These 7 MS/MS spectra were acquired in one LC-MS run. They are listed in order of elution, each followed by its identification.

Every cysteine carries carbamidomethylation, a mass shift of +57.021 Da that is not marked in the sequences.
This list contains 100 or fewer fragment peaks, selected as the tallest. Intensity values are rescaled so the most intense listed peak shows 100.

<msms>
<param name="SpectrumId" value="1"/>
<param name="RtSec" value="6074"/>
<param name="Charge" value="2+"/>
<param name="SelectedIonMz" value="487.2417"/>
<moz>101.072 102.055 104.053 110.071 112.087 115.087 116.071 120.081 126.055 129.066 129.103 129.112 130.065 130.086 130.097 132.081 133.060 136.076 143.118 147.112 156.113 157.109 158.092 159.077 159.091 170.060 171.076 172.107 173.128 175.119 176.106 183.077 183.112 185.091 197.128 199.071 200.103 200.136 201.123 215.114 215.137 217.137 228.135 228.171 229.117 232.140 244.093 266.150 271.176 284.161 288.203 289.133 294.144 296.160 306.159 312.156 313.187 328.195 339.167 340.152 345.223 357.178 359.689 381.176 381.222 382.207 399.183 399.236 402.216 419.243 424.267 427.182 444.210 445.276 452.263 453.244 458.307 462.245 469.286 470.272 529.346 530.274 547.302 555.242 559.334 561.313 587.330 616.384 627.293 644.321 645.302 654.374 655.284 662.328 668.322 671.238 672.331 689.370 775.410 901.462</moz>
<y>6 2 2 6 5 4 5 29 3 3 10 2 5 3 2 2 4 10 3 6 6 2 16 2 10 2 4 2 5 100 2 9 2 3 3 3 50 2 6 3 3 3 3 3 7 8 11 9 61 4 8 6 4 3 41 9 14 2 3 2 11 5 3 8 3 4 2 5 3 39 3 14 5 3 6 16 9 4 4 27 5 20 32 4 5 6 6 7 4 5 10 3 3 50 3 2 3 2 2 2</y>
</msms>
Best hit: [-17.0265]-QSLDQLMR (prob. 99%)
Elemental formula: C40H68N12O14S
Theoretical neutral mass: 972.4699 Da
Bonds covered: 6 of 7
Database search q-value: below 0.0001
Organism: Mus musculus
Neutral mass: 972.469 Da
Order taken from the database: Q1-S2
Explained peaks:
ion	m/z
y1	175.12
y2	306.16
y3	419.24
y4	547.30
y5	662.33
y6	775.41
b2	199.07
b3	312.16
b4	427.18
b5	555.24
b6	668.32
y1-H2O	157.11
y1-NH3	158.09
y2-NH3	289.13
y3-NH3	402.22
y4-NH3	530.27
y5-H2O	644.32
y5-NH3	645.30
b3-H2O	294.14
a2	171.08
a3	284.16
internal-SL-CO	173.13
internal-SL-H2O	183.11
internal-SL	201.12
internal-LD	229.12
internal-DQ	244.09
internal-LDQ	357.18
internal-SLDQ	444.21
Q immonium	101.07
M immonium	104.05
R-NH3 immonium	112.09
R immonium	129.11
Apparently also in the isolation window: RPGLYWQVTWR (3+, m/z 487.93): b4 424.27, y3 462.25, y4 561.31, b5 587.33, y5 689.37, b7 901.46

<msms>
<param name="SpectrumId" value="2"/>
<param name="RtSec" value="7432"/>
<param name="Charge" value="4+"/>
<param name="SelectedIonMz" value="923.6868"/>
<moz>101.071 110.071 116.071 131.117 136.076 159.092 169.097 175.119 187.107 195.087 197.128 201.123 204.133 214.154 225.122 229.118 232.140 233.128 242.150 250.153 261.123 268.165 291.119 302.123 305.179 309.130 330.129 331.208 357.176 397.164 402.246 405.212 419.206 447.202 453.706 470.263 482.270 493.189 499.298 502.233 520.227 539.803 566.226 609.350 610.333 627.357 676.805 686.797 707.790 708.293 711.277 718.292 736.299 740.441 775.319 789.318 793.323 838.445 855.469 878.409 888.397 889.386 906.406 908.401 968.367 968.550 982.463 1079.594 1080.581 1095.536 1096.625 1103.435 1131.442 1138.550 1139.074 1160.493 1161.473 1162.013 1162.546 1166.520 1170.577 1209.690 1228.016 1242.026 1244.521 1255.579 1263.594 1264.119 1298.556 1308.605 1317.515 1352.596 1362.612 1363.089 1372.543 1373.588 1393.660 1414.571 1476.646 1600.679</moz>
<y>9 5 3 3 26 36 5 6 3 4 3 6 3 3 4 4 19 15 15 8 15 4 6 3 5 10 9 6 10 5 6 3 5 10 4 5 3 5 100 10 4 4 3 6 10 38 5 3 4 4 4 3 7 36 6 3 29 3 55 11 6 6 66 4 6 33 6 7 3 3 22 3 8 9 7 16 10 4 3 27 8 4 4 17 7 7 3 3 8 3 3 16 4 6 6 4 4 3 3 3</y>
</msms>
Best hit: HGNPNSEGLPYWPVM[+15.9949]DHDEQYLQLDIQPAVGR (prob. 99%)
Elemental formula: C163H239N45O52S
Theoretical neutral mass: 3690.7161 Da
Bonds covered: 21 of 31
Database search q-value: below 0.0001
Organism: Mus musculus
Neutral mass: 3690.718 Da
Order taken from the database: H1-G2, P4-N5, S6-E7, P13-Q20
Explained peaks:
ion	m/z
y1	175.12
y2	232.14
y3	331.21
y4	402.25
y5	499.30
y5++	250.15
y6	627.36
y7	740.44
y8	855.47
y9	968.55
y11	1209.69
y20++	1170.58
y21++	1263.59
y23++	1393.66
b2	195.09
b3	309.13
b5	520.23
b7	736.30
b8	793.32
b8++	397.16
b9	906.41
b9++	453.71
b10++	502.23
b11	1166.52
b12	1352.60
b12++	676.81
b20++	1160.49
b21++	1242.03
b22++	1298.56
b25++	1476.65
y5-NH3	482.27
y6-NH3	610.33
y8-NH3	838.45
y10-NH3	1079.59
y10-H2O++	539.80
b3-H2O	291.12
b7-H2O	718.29
b8-H2O	775.32
b9-H2O	888.40
b9-NH3	889.39
a9	878.41
internal-PA	169.10
internal-PV	197.13
internal-LD-CO	201.12
internal-LQ-CO	214.15
internal-LD	229.12
internal-PY-CO	233.13
internal-LQ	242.15
internal-PY	261.12
internal-GLP	268.17
internal-QLD	357.18
internal-QYL	405.21
internal-PYW	447.20
internal-LQLD	470.26
internal-PVM[+15.9949]DHD	711.28
Q immonium	101.07
H immonium	110.07
Y immonium	136.08
W immonium	159.09

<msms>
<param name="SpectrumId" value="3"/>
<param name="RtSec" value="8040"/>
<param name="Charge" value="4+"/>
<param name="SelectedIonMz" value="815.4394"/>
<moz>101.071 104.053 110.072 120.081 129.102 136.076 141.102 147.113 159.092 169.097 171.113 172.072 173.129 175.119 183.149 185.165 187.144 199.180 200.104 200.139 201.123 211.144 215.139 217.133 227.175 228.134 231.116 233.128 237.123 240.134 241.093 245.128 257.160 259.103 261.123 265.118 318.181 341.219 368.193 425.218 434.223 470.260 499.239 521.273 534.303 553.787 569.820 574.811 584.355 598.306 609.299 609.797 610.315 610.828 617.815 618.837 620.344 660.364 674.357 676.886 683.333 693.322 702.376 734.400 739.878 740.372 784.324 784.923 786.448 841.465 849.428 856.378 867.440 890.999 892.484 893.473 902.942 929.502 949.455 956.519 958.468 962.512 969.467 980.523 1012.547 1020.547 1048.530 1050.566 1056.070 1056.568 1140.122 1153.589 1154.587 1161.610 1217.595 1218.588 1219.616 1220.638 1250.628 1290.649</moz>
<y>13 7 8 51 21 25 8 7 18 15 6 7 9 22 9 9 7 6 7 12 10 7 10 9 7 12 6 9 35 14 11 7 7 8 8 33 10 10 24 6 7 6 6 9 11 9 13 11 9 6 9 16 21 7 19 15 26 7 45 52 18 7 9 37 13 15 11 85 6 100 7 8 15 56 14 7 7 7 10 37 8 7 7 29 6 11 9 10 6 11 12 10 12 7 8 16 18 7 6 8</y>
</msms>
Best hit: IPSALM[+15.9949]HTLPAAQMVITDLTAPTERPAALGR (prob. 99%)
Elemental formula: C142H240N40O43S2
Theoretical neutral mass: 3257.7264 Da
Bonds covered: 16 of 30
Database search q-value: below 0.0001
Neutral mass: 3257.728 Da
Order taken from the database: I1-P2, S3-T8, P10-A11, P22-R25, P26-G30
Explained peaks:
ion	m/z
y1	175.12
y6	584.36
y10++	534.30
y11++	569.82
y12++	620.34
y13++	676.89
y14++	734.40
y15++	784.92
y16++	841.47
y17++	891.00
y18++	956.52
y19++	1020.55
y20++	1056.07
y22++	1140.12
b2	211.14
b8	867.44
b8++	434.22
b9	980.52
b11++	574.81
b13++	674.36
b14++	739.88
y10-NH3	1050.57
b8-H2O	849.43
b8-H2O++	425.22
b9-H2O	962.51
a2	183.15
internal-PA-CO	141.10
internal-PA	169.10
internal-LG	171.11
internal-TL-CO	187.14
internal-AQ	200.10
internal-TL	215.14
internal-MV	231.12
internal-PAA	240.13
internal-PAAQ	368.19
internal-PAAQMV	598.31
Q immonium	101.07
M immonium	104.05
H immonium	110.07
y20++ M+1	1056.57

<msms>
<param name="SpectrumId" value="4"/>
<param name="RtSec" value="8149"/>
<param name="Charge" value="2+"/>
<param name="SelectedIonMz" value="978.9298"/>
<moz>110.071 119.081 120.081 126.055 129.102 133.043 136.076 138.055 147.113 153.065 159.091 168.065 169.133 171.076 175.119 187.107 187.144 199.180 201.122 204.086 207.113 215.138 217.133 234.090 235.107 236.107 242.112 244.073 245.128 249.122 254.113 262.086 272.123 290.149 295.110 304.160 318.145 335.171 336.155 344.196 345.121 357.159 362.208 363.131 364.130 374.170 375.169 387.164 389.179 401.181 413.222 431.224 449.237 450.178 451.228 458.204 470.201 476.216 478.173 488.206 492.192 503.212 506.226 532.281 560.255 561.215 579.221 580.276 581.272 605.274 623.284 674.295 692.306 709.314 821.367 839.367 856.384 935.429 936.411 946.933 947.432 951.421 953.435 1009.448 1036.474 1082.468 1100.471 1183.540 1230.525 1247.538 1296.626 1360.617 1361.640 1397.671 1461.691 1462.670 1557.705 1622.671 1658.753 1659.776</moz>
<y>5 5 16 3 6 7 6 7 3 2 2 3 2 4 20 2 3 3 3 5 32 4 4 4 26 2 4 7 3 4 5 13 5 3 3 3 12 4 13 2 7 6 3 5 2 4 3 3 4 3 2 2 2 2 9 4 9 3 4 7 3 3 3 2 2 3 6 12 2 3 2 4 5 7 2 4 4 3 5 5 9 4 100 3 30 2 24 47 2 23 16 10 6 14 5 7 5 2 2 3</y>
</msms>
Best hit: SFTCTLFM[+15.9949]PFEEFER (prob. 99%)
Elemental formula: C89H125N19O27S2
Theoretical neutral mass: 1955.8434 Da
Bonds covered: 12 of 14
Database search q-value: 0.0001
Organism: Mus musculus
Neutral mass: 1955.845 Da
Order taken from the database: S1-F2, C4-T5
Explained peaks:
ion	m/z
y1	175.12
y2	304.16
y3	451.23
y4	580.28
y5	709.31
y6	856.38
y7	953.44
y8	1100.47
y9	1247.54
y10	1360.62
b2	235.11
b3	336.16
y7-NH3	936.41
y8-CH4SO	1036.47
y8-H2O	1082.47
y9-CH4SO	1183.54
y10-CH4SO	1296.63
y11-CH4SO	1397.67
y12-CH4SO	1557.71
y13-CH4SO	1658.75
b3-H2O	318.15
b4-H2O	478.17
b5-H2O	579.22
b6-H2O	692.31
b7-H2O	839.37
b10-H2O	1230.53
a2	207.11
precursor-CH4SO++	946.93
internal-TL-CO	187.14
internal-TL	215.14
internal-PF-CO	217.13
internal-TC-CO	234.09
internal-TC-H2O	244.07
internal-PF	245.13
internal-FT	249.12
internal-TC	262.09
internal-FM[+15.9949]	295.11
internal-TLF-H2O	344.20
internal-TCT-H2O	345.12
internal-CTL-H2O	357.16
internal-TLF	362.21
internal-TCT	363.13
internal-PFE	374.17
internal-CTL	375.17
internal-TCTL	476.22
internal-PFEE	503.21
F immonium	120.08
C(cam) immonium	133.04
precursor-CH4SO++ M+1	947.43

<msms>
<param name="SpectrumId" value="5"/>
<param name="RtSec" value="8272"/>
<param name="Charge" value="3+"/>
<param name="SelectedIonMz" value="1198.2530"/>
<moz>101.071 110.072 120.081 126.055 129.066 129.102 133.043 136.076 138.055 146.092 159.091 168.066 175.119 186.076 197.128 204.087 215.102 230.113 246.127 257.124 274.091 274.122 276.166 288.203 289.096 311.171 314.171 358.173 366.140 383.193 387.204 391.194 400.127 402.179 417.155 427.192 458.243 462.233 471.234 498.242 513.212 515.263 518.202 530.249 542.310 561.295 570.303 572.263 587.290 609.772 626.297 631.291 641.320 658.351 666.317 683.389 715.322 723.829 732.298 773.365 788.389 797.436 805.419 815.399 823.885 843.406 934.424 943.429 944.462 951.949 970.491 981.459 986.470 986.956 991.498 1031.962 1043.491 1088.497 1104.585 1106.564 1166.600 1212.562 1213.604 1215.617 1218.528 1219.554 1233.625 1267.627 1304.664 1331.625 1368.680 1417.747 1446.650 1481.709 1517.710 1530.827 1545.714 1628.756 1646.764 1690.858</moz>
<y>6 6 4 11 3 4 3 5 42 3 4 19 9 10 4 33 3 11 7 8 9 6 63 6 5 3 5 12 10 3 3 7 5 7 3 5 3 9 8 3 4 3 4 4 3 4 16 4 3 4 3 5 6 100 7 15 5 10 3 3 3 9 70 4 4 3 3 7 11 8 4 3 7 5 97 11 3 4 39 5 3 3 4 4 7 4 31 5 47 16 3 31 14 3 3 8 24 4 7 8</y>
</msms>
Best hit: AVYHVLNM[+15.9949]CNIDVTQQCIIAEIWFPVADTR (prob. 99%)
Elemental formula: C159H246N42O47S3
Theoretical neutral mass: 3591.7313 Da
Bonds covered: 24 of 29
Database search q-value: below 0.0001
Organism: Mus musculus
Neutral mass: 3591.737 Da
Order taken from the database: A1-H4, C9-N10
Explained peaks:
ion	m/z
y1	175.12
y2	276.17
y3	391.19
y4	462.23
y5	561.30
y6	658.35
y7	805.42
y8	991.50
y9	1104.59
y10	1233.63
y11	1304.66
y12	1417.75
y13	1530.83
y14	1690.86
b4	471.23
b5	570.30
b6	683.39
b7	797.44
b8	944.46
b10	1218.53
b10++	609.77
b11	1331.63
b11++	666.32
b12	1446.65
b12++	723.83
b13	1545.71
b13++	773.37
b14	1646.76
b14++	823.89
b16++	951.95
b17++	1031.96
b18++	1088.50
y6-NH3	641.32
y7-NH3	788.39
y10-H2O	1215.62
b11-CH4SO	1267.63
b12-NH3++	715.32
b14-H2O	1628.76
b16-NH3++	943.43
a5	542.31
internal-PV	197.13
internal-DV	215.10
internal-TQ	230.11
internal-CI-CO	246.13
internal-QQ	257.12
internal-CI	274.12
internal-QC	289.10
internal-IAE	314.17
internal-TQQ	358.17
internal-PVAD	383.19
internal-CII	387.20
internal-QCI	402.18
internal-QQC	417.16
internal-CIIA	458.24
internal-QCII	515.26
internal-TQQC	518.20
Q immonium	101.07
H immonium	110.07
F immonium	120.08
C(cam) immonium	133.04
Y immonium	136.08
W immonium	159.09

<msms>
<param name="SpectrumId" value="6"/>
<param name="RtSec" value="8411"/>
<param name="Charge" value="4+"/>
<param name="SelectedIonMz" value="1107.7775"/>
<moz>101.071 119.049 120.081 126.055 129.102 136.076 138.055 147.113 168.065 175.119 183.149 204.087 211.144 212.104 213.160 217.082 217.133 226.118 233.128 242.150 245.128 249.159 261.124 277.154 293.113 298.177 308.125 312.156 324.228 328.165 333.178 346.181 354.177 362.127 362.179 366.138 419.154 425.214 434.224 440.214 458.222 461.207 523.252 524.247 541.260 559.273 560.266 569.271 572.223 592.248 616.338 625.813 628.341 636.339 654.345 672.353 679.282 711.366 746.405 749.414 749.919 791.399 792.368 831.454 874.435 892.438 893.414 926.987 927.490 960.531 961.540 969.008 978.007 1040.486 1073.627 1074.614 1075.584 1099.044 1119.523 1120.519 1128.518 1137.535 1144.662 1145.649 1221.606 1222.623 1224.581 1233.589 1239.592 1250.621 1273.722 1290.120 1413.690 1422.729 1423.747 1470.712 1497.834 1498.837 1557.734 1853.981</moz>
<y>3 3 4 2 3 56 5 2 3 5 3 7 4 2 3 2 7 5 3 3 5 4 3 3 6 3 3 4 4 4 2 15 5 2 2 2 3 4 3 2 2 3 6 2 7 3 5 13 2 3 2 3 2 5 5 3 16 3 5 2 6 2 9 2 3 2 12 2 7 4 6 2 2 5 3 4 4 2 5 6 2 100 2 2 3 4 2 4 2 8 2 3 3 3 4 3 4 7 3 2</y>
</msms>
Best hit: ESIQTLGYVDDFYQVHCISPLLYESGYIPFTISMDNGR (prob. 99%)
Elemental formula: C200H295N47O63S2
Theoretical neutral mass: 4427.0766 Da
Bonds covered: 21 of 37
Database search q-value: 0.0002
Organism: Mus musculus
Neutral mass: 4427.081 Da
Order taken from the database: E1-S2, I3-Q4, G7-Y8, V9-S19, P20-L21, Y23-E24, N36-G37
Explained peaks:
ion	m/z
y1	175.12
y3	346.18
y4	461.21
y5	592.25
y6	679.28
y7	792.37
y8	893.41
y9	1040.49
y10	1137.54
y10++	569.27
y11	1250.62
y11++	625.81
y12	1413.69
y13	1470.71
y14	1557.73
b2	217.08
b4	458.22
b5	559.27
b6	672.35
b8	892.44
b19++	1128.52
b21++	1233.59
b22++	1290.12
y10-H2O	1119.52
y10-NH3	1120.52
y10-H2O++	560.27
b3-H2O	312.16
b4-H2O	440.21
b5-H2O	541.26
b6-H2O	654.35
b7-H2O	711.37
b8-H2O	874.44
b21-H2O++	1224.58
internal-PL-CO	183.15
internal-PL	211.14
internal-PF-CO	217.13
internal-IQ	242.15
internal-PF	245.13
internal-LY-CO	249.16
internal-LY	277.15
internal-YE	293.11
internal-ISP	298.18
internal-SGY	308.13
internal-PLL	324.23
internal-PLLYE	616.34
Q immonium	101.07
F immonium	120.08
Y immonium	136.08
Apparently also in the isolation window: LVYPPFFM[+15.9949]GLGASVYYPQQAITIAQITGEK (3+, m/z 1106.91): y1 147.11, b2 213.16, y3 333.18, y4 434.22, y7 746.41, y9 960.53, y11 1144.66, y14 1497.83

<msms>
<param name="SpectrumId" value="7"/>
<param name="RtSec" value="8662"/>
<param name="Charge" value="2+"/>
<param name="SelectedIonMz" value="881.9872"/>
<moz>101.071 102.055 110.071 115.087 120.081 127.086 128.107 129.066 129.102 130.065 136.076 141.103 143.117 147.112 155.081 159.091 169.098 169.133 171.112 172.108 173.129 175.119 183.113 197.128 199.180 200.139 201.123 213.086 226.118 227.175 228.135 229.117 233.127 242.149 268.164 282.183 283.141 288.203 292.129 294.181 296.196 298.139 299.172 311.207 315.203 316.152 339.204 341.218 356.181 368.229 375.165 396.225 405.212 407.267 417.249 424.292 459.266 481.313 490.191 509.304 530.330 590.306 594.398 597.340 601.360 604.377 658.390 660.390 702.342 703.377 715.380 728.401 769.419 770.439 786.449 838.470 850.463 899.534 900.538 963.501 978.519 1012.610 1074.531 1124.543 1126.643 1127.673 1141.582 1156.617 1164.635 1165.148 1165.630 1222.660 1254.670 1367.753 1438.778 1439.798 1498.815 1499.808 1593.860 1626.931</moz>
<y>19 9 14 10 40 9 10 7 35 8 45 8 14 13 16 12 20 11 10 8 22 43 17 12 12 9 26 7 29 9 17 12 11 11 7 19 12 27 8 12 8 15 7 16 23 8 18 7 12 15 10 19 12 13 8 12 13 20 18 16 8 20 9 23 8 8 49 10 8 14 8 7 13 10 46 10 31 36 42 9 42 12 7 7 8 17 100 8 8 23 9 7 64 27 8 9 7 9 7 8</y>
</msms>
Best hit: GLGPALLYQFLMNGIR (prob. 99%)
Elemental formula: C82H131N21O20S
Theoretical neutral mass: 1761.9600 Da
Bonds covered: 12 of 15
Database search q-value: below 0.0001
Organism: Mus musculus
Neutral mass: 1761.960 Da
Order taken from the database: G1-L2, F10-L11, N13-G14
Explained peaks:
ion	m/z
y1	175.12
y2	288.20
y4	459.27
y5	590.31
y7	850.46
y8	978.52
y9	1141.58
y10	1254.67
y11	1367.75
y12	1438.78
b2	171.11
b3	228.14
b5	396.23
b6	509.30
y9-NH3	1124.54
b7-H2O	604.38
a2	143.12
a3	200.14
a5	368.23
a6	481.31
internal-GPA	226.12
internal-LGP	268.16
internal-PAL	282.18
internal-LGPA	339.20
internal-LYQ	405.21
Q immonium	101.07
F immonium	120.08
Y immonium	136.08
Apparently also in the isolation window: VTDPYNDLVKEELNIIQGALELR (3+, m/z 881.47): b2 201.12, b3 316.15, y3 417.25, y4 530.33, y6 658.39, y7 786.45, y8 899.53, y9 1012.61

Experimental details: The sample was taken from Mus musculus. Sample details: genotype: wild type; material: kidney; extract: integral membrane fraction (carbonate-extracted); time: adult. Proteolysis: trypsin.